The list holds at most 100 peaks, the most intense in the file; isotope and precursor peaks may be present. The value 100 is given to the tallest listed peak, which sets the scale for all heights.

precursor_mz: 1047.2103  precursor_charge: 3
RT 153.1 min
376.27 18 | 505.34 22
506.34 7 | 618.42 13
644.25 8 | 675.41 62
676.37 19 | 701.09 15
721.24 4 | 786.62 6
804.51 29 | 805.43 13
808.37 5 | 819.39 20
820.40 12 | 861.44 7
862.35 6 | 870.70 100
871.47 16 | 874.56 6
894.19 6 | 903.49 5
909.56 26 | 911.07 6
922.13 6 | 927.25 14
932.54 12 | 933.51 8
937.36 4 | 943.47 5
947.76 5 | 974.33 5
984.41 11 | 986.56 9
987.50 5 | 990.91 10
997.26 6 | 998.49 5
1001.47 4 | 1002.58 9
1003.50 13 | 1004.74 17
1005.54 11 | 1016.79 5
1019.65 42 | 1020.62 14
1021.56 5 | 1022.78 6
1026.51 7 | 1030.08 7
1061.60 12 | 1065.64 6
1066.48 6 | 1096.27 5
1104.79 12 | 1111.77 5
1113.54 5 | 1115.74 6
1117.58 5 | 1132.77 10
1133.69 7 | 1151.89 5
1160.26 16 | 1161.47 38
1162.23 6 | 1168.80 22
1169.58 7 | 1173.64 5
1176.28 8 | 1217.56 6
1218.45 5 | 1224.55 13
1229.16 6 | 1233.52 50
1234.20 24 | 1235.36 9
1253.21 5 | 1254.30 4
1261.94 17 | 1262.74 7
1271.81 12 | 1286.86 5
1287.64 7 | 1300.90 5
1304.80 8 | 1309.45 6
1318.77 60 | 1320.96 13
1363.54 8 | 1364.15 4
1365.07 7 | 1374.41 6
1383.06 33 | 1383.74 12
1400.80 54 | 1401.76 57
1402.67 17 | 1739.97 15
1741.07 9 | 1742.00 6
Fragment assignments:
870.70,y13++
675.41,y4
1401.76,b14 M+1
1400.80,b14
1233.52,b23++
1019.65,y7
1161.47,y19++
1383.06,b26++
804.51,y5
909.56,y23+++
1168.80,b22++
505.34,y2
819.39,b8
676.37,y4 M+1
376.27,y1
1261.94,b24++
1004.74,b19++
1739.97,y13
701.09,b14++
927.25,y14++
1020.62,y7 M+1
618.42,y3
805.43,y5 M+1
932.54,y6
820.40,b8 M+1
1383.74,b14-NH3
1104.79,b21++
1132.77,y8
1741.07,y13 M+1
1002.58,y7-NH3
1363.54,y23++
933.51,y6 M+1
644.25,b13++
1287.64,b13
1133.69,y8 M+1
506.34,y2 M+1
1115.74,y8-NH3
1173.64,b12
Likeliest peptide: DGIEPGHIPGTVNIPFTDFLSQEGLEK[+229.1629], firm, 99%
Modified residues: a TMT 6/10/11-plex tag on K27; Molecular formula: C139[13C]4H220N33[15N]O45; Share of listed intensity explained: 62%; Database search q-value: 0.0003; Precursor neutral mass: 3138.609 Da; Stretches of unproven order: D1-E4, P5-I8, P9-V12, P15-F19

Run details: Derived from Homo sapiens. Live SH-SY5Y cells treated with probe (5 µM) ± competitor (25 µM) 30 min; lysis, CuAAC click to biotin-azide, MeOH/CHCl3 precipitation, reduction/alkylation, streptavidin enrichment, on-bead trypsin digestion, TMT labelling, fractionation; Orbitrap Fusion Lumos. The protease here was trypsin. Recorded with CID fragmentation (instrument: Orbitrap Fusion Lumos). MS2 resolution: low (0.5 m/z tolerance).